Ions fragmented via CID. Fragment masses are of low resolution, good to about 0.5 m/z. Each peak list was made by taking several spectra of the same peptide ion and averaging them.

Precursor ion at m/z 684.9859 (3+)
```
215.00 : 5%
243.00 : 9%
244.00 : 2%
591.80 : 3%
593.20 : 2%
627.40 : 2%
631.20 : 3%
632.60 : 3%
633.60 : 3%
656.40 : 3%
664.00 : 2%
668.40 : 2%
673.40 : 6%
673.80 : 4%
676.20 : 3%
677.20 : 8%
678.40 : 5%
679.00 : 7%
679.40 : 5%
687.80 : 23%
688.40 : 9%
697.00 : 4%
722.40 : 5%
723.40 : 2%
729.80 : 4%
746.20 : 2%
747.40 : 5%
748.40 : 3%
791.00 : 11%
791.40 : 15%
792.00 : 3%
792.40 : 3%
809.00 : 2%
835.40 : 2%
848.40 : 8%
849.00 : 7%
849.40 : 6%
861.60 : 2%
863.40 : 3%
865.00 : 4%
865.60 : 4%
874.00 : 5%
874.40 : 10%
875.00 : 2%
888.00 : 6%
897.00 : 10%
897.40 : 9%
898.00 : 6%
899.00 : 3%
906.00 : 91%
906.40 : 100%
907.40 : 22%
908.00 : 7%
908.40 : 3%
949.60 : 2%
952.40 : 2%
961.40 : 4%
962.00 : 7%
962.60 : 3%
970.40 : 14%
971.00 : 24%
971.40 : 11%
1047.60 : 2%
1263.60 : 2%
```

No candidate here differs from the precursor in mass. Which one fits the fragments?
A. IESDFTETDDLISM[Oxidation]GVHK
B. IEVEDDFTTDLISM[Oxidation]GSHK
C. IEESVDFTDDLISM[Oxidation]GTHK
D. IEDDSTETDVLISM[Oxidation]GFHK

D fits best.

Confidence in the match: confident
Fragment ions: y6 = 722.40; y7 = 835.40; y9 = 1047.60; y11 = 1263.60; y11²⁺ = 632.60; y12²⁺ = 697.00; y13²⁺ = 747.40; y14²⁺ = 791.00; y15²⁺ = 848.40; y16²⁺ = 906.40; y17²⁺ = 970.40; b2 = 243.00; y12-H2O²⁺ = 687.80; y16-H2O²⁺ = 897.00; b8-NH3 = 874.40; y6 isotope = 723.40